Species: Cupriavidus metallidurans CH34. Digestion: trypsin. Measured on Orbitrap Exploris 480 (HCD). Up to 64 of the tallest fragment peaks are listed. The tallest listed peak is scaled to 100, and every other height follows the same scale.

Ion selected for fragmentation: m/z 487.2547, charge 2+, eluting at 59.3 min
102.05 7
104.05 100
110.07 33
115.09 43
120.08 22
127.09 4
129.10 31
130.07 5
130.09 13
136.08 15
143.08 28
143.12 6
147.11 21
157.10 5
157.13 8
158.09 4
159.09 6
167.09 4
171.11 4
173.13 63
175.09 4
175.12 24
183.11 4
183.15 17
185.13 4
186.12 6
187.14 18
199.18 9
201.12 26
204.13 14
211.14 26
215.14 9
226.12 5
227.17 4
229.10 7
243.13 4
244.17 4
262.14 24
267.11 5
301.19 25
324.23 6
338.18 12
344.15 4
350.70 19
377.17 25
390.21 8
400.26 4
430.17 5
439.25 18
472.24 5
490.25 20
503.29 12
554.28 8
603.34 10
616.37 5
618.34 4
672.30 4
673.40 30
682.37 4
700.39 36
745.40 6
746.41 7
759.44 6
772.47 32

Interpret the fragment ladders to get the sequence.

Precursor at m/z 487.2547 and 2+, hence neutral mass 972.495 Da.

y series, read from the C-terminus, starting from water plus a proton (19.018):
y1 147.11: +128.09 = K
y2 262.14: +115.03 = D
y3 377.17: +115.03 = tentatively D
y4 490.25: +113.08 = L/I
y5 603.34: +113.09 = L/I
y6 700.39: +97.05 = P
Remaining mass between the last y ion and MH+: 273.11 = possibly C(+57.02) + L/I, or S + W

These steps get as far as (273.11 Da)PLL(115.03 Da)DK, leaving the gaps open. Mass does not tell L from I, so L stands for either.

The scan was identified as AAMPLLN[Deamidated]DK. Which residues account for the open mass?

The gap of 273.11 is AAM, calculated 273.115.
The gap of 115.03 is N[Deamidated], calculated 115.027.
Total: 972.495 Da calculated, 972.495 Da from the precursor.

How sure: 0.99
Annotation: [(104.05, "imm(M)"), (115.09, "a_2"), (129.10, "y_1-18"), (130.09, "y_1-17"), (143.08, "b_2"), (147.11, "y_1"), (262.14, "y_2"), (324.23, "int(PLL)"), (344.15, "int(LN[Deamidated]D)"), (350.70, "y_6^2+"), (377.17, "y_3"), (439.25, "int(PLLN[Deamidated])"), (472.24, "y_4-18"), (490.25, "y_4"), (554.28, "int(PLLN[Deamidated]D)"), (603.34, "y_5"), (682.37, "y_6-18"), (700.39, "y_6")]